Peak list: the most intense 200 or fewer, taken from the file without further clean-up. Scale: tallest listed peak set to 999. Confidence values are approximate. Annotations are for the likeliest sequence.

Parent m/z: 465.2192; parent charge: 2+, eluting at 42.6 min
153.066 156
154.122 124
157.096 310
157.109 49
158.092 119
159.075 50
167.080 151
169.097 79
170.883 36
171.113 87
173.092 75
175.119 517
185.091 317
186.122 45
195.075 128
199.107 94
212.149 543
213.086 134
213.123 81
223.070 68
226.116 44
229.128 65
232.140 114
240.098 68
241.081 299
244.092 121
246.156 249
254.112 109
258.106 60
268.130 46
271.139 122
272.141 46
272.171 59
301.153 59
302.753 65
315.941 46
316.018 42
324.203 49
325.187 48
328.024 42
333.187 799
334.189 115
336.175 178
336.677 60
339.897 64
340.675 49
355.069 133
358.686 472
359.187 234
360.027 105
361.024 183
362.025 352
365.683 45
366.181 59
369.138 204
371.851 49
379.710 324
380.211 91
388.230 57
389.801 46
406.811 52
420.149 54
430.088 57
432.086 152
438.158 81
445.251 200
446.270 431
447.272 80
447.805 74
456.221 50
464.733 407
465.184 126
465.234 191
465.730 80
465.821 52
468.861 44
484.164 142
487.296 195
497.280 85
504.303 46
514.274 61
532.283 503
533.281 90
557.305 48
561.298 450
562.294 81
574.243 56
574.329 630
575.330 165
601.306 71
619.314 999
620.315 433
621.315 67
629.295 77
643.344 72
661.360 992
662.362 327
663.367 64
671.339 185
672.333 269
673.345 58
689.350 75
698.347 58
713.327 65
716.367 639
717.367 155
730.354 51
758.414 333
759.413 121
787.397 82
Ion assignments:
- y1 +R, 175.119
- y2 +A, 246.156
- y3 +S, 333.187
- y4 +L, 446.270
- y5 +D, 561.298
- y6 +Q, 689.350
- b2 +(pyro)-QE, 241.081
- b3 +Q, 369.138
- b4 +D, 484.164
- y1-H2O, 157.109
- y1-NH3, 158.092
- y2-NH3, 229.128
- y6-H2O, 671.339
- y6-NH3, 672.333
- y6-H2O²⁺, 336.175
- b2-H2O, 223.070
- a2, 213.086
- p-H2O²⁺, 456.221
- y3 iso1, 334.189
- y6-H2O²⁺ iso1, 336.677
- y4 iso1, 447.272
Candidate: (pyro)-QEQDLSAR 99%
PTMs: cyclisation to pyroglutamate on the N-terminus | Formula: C37H60N12O16 | Calculated monoisotopic mass: 928.4250 Da | Precursor mass error: -1.3 ppm | Cleavages seen: 6 of 7 | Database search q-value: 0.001 | Protein's organism: Chlamydomonas reinhardtii | Observed mass: 928.424 Da | Residues whose order the peaks leave open: Q1-E2

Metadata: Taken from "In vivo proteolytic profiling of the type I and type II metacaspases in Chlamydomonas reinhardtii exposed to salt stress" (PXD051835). The sample originates from Chlamydomonas reinhardtii. Sample conditions: material: cells; extract: N-terminal peptides enriched by strong cation exchange; mix: wild type (light label) and metacaspase mutant (heavy label). Proteolysis: trypsin. Mass spectrometer: Q Exactive HF. Fragmentation method: HCD.